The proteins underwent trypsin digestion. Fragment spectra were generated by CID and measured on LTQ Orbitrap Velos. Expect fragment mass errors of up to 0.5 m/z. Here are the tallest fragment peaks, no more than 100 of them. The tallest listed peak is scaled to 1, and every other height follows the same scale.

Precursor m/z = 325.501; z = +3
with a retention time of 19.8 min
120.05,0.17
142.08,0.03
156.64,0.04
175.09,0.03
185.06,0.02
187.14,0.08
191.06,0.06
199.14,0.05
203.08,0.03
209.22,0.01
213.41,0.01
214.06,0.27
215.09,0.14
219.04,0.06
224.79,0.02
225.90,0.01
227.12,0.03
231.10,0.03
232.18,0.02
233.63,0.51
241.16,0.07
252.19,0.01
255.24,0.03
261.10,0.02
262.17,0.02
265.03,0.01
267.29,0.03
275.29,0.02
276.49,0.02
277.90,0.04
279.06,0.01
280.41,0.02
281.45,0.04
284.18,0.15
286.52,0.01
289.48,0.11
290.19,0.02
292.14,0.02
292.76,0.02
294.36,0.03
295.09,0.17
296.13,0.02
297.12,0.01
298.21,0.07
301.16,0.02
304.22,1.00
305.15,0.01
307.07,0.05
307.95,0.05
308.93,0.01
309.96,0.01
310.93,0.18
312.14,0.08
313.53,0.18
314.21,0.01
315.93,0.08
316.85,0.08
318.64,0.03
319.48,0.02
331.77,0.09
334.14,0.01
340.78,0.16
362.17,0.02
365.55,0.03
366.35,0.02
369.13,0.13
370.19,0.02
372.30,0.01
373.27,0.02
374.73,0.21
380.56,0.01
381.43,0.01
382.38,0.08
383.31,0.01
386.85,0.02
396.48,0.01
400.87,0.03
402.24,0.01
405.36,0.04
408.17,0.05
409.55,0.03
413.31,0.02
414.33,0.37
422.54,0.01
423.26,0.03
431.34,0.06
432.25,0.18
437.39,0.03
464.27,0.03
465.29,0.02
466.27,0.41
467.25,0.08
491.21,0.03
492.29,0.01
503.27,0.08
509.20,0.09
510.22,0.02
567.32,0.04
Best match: FM(ox)ITPGHR, probability 0.99
PTMs: oxidation on M2
Bond coverage: 7 of 7
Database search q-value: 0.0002
Peak assignments: 120.05 is imm(F); 175.09 is y1; 233.63 is y4^2; 284.18 is y5^2; 295.09 is b2; 312.14 is y2; 340.78 is y6^2; 369.13 is y3; 370.19 is y3 iso1; 408.17 is b3; 414.33 is y7^2; 466.27 is y4; 467.25 is y4 iso1; 509.20 is b4; 510.22 is b4 iso1; 567.32 is y5